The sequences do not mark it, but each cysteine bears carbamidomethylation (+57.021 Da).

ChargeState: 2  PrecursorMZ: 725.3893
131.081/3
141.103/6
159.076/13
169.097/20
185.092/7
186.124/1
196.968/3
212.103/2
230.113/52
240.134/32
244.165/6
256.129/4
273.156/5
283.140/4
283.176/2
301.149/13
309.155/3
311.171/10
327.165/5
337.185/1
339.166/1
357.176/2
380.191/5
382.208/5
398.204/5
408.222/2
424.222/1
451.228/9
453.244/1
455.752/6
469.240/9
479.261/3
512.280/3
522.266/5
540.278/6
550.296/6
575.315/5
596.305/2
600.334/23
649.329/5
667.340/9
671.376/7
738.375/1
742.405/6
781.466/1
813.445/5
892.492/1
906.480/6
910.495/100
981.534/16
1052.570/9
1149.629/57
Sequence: SAAAPAAPAAAPTSAPK (0.99)
Elemental formula: C63H104N18O21 | Calculated monoisotopic mass: 1448.7623 Da | Backbone bonds with an ion: 11 of 16 | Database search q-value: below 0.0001 | Protein match: Histone H1 (SMACR_05926, A0A8S8ZTV5) | Taxon: Sordaria macrospora | Termini: one end was not made by the enzyme | Order not shown by the fragments: S1-A2, P12-A15, P16-K17
Peak labels: a2 = 131.08, int(AP-CO) = 141.10, b2 = 159.08, int(AP) = 169.10, b3-H2O = 212.10, b3 = 230.11, int(AAP) = 240.13, y2 = 244.17, int(SAP) = 256.13, a4 = 273.16, b4-H2O = 283.14, b4 = 301.15, int(AAAP) = 311.17, int(PAAP) = 337.19, int(APTS) = 357.18, b5-H2O = 380.19, b5 = 398.20, int(PAAPA) = 408.22, b6-H2O = 451.23, y10++ = 455.75, b6 = 469.24, int(PAAPAA) = 479.26, a7 = 512.28, b7-H2O = 522.27, b7 = 540.28, y13++ = 575.32, y6 = 600.33, y7 = 671.38, y8 = 742.41, y9 = 813.45, y10-H2O = 892.49, y10 = 910.50, y11 = 981.53, y12 = 1052.57, y13 = 1149.63

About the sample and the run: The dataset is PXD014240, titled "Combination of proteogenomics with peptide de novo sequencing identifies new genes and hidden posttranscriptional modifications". This sample is of Sordaria macrospora origin. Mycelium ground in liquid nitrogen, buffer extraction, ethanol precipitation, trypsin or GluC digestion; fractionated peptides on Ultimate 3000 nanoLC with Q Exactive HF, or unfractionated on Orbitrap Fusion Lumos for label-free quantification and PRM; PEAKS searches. Peptides were produced with trypsin as the protease.